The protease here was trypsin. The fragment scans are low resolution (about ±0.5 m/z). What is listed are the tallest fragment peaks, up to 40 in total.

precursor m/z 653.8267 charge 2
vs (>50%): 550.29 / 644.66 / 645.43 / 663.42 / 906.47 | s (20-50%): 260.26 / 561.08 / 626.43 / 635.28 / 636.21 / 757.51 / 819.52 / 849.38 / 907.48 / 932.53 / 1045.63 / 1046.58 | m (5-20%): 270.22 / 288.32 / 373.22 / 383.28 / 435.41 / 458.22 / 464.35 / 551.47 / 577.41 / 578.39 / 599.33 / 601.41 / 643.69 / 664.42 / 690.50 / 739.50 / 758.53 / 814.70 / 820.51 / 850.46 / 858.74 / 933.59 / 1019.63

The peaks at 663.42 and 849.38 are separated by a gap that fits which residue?
Observed difference: 185.96. Matching residue: tryptophan (W). Residue mass: 186.08.

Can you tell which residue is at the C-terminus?
R (arginine).

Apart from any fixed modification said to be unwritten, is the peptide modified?
Yes. Modification entry: oxidation on M10.

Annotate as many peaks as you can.
ion	m/z
y3 +IM(ox)R	435.41
y4 +D	550.29
y5 +I	663.42
y6 +W	849.38
y7 +G	906.47
y8 +L	1019.63
y9++ +T	561.08
b3 +DAT	288.32
b5 +LG	458.22
b7 +WI	757.51
b3-H2O	270.22
b4-H2O	383.28
b6-H2O	626.43
b7-H2O	739.50
a3	260.26
a4	373.22
prec-H2O++	644.66
y4 13C	551.47
y5 13C	664.42
b7 13C	758.53
y6 13C	850.46
y7 13C	907.48

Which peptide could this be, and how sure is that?
DATLGWIDIM(ox)R
Match confidence: 99%

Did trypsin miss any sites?
Missed sites: 0.

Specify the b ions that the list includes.
b3, b5 and b7.

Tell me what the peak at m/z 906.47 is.
The signal at m/z 906.47 is annotated y7: the last 7 residues (GWIDIMR), charge 1+.